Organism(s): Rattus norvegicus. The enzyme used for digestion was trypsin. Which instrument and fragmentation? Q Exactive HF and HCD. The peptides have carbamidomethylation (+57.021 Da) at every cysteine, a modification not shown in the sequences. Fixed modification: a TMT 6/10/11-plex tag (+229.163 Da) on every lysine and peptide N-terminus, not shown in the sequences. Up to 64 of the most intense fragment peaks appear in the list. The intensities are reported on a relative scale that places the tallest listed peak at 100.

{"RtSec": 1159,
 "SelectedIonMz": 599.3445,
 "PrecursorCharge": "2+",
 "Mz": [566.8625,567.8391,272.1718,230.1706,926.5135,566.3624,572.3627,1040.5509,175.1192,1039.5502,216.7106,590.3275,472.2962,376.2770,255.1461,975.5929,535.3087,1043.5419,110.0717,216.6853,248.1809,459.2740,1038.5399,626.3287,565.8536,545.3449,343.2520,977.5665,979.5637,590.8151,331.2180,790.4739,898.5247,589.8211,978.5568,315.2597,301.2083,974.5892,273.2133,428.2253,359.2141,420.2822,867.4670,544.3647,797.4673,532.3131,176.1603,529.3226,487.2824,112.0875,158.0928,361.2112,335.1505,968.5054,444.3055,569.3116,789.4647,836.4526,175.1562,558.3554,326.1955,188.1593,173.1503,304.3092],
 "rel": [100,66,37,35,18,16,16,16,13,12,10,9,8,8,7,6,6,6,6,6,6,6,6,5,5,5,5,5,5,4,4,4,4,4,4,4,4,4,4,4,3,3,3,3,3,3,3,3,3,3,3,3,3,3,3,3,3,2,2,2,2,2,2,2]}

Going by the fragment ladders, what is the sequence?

Neutral precursor mass: 1196.674 Da, from m/z 599.3445 at charge 2+.

The y ions, taken from the C-terminus, build up from water plus a proton (19.018):
y1 175.1192: +156.1014 = R
y2 272.1718: +97.0526 = P
y? 626.3287: +354.1569 = a gap that this step does not resolve
y? 867.4670: +241.1383 = a gap that could be L/I + Q
Step from the last y ion to MH+: 330.21 = T with the terminal +229.16

b ions read from the N-terminal end; the starting point is a proton (1.007):
b1 331.2180: +330.2107 = T with the terminal +229.16
b2 459.2740: +128.0560 = Q
b3 572.3627: +113.0887 = L/I
b? 797.4673: +225.1046 = a gap that could be P + Q
b? 926.5135: +129.0462 = E
Subtracting water and the last b ion from MH+: 253.16 = a gap that could be P + R

Combined: TQL<gap 225.1046>EPR. These steps give only the mass of each gap. L = Leu or Ile.

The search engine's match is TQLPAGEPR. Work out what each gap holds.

- PAG: calculated 225.111, observed 225.1046
Peptide mass: 1196.672 Da (calculated).

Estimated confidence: secure, 99%
Explained peaks: 112.0875 imm R-17 | 158.0928 y(1)-17 | 175.1192 y(1) | 230.1706 whole tag | 255.1461 y(2)-17 | 272.1718 y(2) | 331.2180 b(1) | 459.2740 b(2) | 544.3647 a(3) | 572.3627 b(3) | 626.3287 y(6) | 797.4673 b(6) | 867.4670 y(8) | 898.5247 a(7) | 926.5135 b(7)